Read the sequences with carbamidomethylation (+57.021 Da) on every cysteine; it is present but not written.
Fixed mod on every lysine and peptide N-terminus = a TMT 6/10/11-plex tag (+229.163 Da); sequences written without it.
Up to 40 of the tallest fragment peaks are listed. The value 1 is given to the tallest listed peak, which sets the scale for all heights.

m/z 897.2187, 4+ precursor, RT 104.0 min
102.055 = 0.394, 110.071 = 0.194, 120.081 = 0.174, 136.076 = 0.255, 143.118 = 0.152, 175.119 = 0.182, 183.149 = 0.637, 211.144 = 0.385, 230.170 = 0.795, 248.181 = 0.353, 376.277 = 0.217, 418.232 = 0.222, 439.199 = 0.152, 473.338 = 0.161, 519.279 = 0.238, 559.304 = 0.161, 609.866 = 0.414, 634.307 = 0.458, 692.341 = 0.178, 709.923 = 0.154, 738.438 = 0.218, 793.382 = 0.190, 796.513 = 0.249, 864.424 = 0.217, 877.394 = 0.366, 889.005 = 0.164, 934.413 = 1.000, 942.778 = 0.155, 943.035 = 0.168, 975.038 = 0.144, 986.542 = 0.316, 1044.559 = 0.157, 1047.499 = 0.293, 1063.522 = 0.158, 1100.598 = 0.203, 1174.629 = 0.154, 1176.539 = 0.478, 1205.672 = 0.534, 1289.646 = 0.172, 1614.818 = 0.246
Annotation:
175.119 y1
559.304 y5
1174.629 y10
1289.646 y11
1100.598 y17^2
1205.672 y19^2
418.232 b2
519.279 b3
634.307 b4
877.394 b6
934.413 b7
1047.499 b8
1176.539 b9
183.149 internal PI-28
211.144 internal PI
796.513 internal PIIDK
102.055 immonium E
136.076 immonium Y
230.170 whole tag
Ranking: {"GMTDQDGLEPIIDKPLDDYLPLEMVGPR": "very high, 99%"}
PTMs: only the fixed ones
Elemental formula: C153[13C]8H259N35[15N]2O50S2
Precursor mass error: -1.5 ppm
Explained intensity: 63%
Backbone bonds with an ion: 12 of 27
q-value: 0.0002
Source protein: Inter-alpha-trypsin inhibitor heavy chain H1 (ITIH1, Q0VCM5)
Residues: 608-635
Stretches of unproven order: G1-M2, Q5-D6, P10-I11, I12-D17, Y19-E23, M24-P27

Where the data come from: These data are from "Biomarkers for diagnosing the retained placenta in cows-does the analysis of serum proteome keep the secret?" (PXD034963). The sample was taken from Bos taurus. Experimental condition: material: serum; time: 12-24 h after calving; mixed groups: retained placenta and physiologic puerperium samples plus pooled internal standard. The enzyme used for digestion was trypsin. The experiment used Q Exactive as its mass spectrometer.